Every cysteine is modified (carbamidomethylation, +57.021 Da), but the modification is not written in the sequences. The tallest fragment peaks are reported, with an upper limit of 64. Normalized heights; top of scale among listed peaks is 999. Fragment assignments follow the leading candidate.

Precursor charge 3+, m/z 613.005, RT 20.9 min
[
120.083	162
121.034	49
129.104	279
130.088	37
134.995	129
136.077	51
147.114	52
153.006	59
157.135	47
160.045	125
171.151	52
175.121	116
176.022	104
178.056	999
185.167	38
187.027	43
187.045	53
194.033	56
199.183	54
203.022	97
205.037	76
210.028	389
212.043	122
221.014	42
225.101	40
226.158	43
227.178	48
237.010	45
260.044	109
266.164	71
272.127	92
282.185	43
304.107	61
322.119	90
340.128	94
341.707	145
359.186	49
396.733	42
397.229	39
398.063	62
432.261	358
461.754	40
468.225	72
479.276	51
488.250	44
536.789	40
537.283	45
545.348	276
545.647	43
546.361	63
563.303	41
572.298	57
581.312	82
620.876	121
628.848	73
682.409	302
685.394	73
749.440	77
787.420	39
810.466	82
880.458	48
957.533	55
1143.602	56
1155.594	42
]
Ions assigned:
ion	m/z
Imm-F	120.083
y1	175.121
b3-18	322.119
b3	340.128
y6^2+	341.707
y7-18^2+	396.733
y7-17^2+	397.229
y4	432.261
b4	468.225
y8^2+	479.276
y9^2+	536.789
y5	545.348
y14^3+	545.647
b5-18	563.303
y10^2+	572.298
b5	581.312
y11^2+	628.848
y6	682.409
y12^2+	685.394
y13^2+	749.440
y7	810.466
b8	880.458
y8	957.533
y10	1143.602
b10	1155.594
Interpretation: DSHKLLADFQHIGSIR (prob. 0.90)
Mods: none | Monoisotopic mass: 1835.9642 Da | Cleavages seen: 12 of 15 | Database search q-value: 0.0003 | Measured neutral mass: 1835.993 Da | Stretches of unproven order: D1-S2, G13-I15

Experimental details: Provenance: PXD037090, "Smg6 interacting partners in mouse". Taxon: Mus musculus. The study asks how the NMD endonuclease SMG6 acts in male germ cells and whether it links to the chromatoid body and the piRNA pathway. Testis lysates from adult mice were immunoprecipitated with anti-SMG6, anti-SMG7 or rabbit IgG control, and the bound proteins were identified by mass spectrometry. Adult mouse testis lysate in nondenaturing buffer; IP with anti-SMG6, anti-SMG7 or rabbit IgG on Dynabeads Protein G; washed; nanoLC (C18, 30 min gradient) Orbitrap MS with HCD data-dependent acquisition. For digestion, trypsin was used. Which instrument and fragmentation? LTQ Orbitrap Elite and HCD.